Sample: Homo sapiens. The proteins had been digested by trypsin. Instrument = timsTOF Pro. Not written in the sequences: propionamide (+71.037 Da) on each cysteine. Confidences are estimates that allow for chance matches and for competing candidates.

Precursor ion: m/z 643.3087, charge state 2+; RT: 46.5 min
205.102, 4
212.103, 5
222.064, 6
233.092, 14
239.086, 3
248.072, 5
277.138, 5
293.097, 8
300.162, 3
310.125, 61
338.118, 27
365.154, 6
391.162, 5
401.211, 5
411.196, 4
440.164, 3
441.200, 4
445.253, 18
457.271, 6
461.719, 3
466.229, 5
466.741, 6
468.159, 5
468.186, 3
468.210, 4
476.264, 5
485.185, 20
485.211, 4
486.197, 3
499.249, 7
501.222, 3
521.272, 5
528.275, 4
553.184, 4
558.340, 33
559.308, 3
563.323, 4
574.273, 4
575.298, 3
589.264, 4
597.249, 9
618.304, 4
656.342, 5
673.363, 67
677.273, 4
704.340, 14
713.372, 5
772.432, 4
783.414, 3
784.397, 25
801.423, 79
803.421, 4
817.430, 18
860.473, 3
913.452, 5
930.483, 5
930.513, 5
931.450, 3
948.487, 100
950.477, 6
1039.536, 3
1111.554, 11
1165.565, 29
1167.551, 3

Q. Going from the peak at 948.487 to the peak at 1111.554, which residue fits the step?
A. The residue mass of tyrosine (Y) is 163.063, which matches the gap of 163.067.

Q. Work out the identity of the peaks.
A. 445.253 is y4, 558.340 is y5, 673.363 is y6, 801.423 is y7, 401.211 is y7^2+, 948.487 is y8, 1111.554 is y9, 338.118 is b2, 485.185 is b3, 300.162 is y3-NH3, 656.342 is y6-NH3, 783.414 is y7-H2O, 784.397 is y7-NH3, 930.483 is y8-H2O, 931.450 is y8-NH3, 466.229 is y8-NH3^2+, 310.125 is a2, 391.162 is internal FQD

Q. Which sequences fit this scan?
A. CYFQDLQAAR, 0.99

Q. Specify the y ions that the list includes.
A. y4, y5, y6, y7, y8 and y9.